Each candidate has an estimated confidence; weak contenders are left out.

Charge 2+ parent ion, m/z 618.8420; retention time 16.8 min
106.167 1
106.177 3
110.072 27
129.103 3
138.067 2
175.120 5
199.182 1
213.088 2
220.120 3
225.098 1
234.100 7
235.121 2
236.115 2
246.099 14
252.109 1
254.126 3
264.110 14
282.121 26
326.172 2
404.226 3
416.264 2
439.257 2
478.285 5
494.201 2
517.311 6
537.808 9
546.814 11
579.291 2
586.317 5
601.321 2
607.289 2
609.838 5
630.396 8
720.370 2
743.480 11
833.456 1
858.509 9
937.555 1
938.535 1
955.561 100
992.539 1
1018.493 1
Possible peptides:
1) GSHPDIIIASAR, probability 0.99
Precursor mass error: +5.8 ppm
Matched intensity: 84%
Backbone bonds with an ion: 8 of 11
From protein: 2-isopropylmalate synthase (leuA, Q726X5)
Residues: 479-490
Precursor neutral mass: 1235.669 Da
Order not fixed by the main ion series: G1-S2, A9-A11
Peaks accounted for:
y1	175.120
y4	404.226
y5	517.311
y6	630.396
y7	743.480
y8	858.509
y9	955.561
y9++	478.285
y10++	546.814
b3	282.121
b5	494.201
b6	607.289
b7	720.370
b8	833.456
y9-H2O	937.555
y9-NH3	938.535
y10-H2O++	537.808
b3-H2O	264.110
a3	254.126
a6	579.291
precursor-H2O++	609.838
int(PD)	213.088
int(SH)	225.098
int(HP)	235.121
int(PDI)	326.172
int(PDII)	439.257
immonium H	110.072

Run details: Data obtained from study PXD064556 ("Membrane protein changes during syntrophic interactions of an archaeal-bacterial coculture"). Species in the dataset: Nitratidesulfovibrio vulgaris str. Hildenborough and Methanococcus maripaludis S2. The sample: material: whole cells; medium: CCMA medium, anaerobic, 37 °C; time: stationary phase. Digestion enzyme: trypsin. Note that the data were acquired on Orbitrap Exploris 480 with HCD fragmentation.